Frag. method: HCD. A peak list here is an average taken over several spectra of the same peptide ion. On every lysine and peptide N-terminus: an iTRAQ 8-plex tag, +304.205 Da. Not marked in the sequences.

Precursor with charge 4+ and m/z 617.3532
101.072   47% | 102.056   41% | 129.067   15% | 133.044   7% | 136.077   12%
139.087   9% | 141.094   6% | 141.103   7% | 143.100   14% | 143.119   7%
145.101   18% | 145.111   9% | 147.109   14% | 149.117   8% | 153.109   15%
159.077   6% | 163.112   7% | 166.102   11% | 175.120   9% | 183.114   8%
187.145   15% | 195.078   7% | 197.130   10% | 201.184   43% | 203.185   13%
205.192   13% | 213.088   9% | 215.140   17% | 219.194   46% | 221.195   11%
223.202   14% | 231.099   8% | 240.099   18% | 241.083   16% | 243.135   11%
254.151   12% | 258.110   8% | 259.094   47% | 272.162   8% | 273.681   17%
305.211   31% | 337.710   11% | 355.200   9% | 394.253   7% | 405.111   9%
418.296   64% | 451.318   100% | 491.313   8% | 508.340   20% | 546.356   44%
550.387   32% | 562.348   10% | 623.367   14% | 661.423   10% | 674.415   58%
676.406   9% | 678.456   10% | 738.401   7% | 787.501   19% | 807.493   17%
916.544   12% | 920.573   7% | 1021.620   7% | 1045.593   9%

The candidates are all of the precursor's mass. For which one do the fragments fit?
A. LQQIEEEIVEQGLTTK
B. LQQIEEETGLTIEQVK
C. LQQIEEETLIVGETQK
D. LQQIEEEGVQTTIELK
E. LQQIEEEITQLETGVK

Select B (LQQIEEETGLTIEQVK). The b and y ions that match come to 7 for A, 12 for B, 7 for C, 7 for D and 8 for E.

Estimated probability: 99%
Peak labels:
- y1, 451.318
- y2, 550.387
- y3, 678.456
- y4, 807.493
- y5, 920.573
- y6, 1021.620
- b1, 418.296
- b2, 546.356
- b3, 674.415
- b4, 787.501
- b5, 916.544
- b6, 1045.593
- y3-NH3, 661.423
- internal-TGL-H2O, 254.151
- internal-TGL, 272.162
- Q immonium, 101.072
- E immonium, 102.056
- intact tag, 305.211